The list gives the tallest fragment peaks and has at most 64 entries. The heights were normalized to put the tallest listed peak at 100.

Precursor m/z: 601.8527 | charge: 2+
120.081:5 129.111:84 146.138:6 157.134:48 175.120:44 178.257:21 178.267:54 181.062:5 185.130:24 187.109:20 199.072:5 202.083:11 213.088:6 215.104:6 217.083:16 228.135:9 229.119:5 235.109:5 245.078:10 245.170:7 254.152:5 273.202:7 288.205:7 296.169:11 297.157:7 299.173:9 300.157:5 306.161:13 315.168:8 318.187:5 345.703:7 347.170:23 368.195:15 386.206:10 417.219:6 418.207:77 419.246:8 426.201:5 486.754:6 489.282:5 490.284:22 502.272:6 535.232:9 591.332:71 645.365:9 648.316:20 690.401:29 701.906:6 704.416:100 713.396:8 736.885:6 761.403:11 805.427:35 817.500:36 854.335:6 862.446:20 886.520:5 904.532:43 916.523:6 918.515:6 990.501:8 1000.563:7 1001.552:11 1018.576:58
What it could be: {"ALNSLTLAMIR": "highly likely"}
Elemental formula: C52H95N15O15S
Mass error: +4.6 ppm
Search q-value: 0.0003
Protein's organism: Rhizobium etli
Order not shown by the fragments: A1-L2, T6-L7
Annotation:
a2: 157.13
y1: 175.12
b2: 185.13
y2: 288.21
LNS-H2O internal: 297.16
b3: 299.17
LNS internal: 315.17
b4-H2O: 368.20
b4: 386.21
TLAM internal: 417.22
y3: 419.25
y4: 490.28
y6: 704.42
y7: 817.50
y8-H2O: 886.52
y8: 904.53
y9-H2O: 1000.56
y9-NH3: 1001.55
y9: 1018.58
Likely also present: DVQTLINDMR [z=2] - b2 215.10, y2 306.16, y4 535.23, y5 648.32, y6 761.40, y7 862.45

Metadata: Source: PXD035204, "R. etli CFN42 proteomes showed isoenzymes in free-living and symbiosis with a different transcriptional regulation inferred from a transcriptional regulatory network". The sample originates from Rhizobium etli CFN 42. Recorded for this sample: strain: CFN42; material: bacteroids from root nodules; setting: symbiosis with Phaseolus vulgaris; time: 18 days post-inoculation. The protease used was trypsin. Mass spectrometer: LTQ. Fragmentation method: HCD.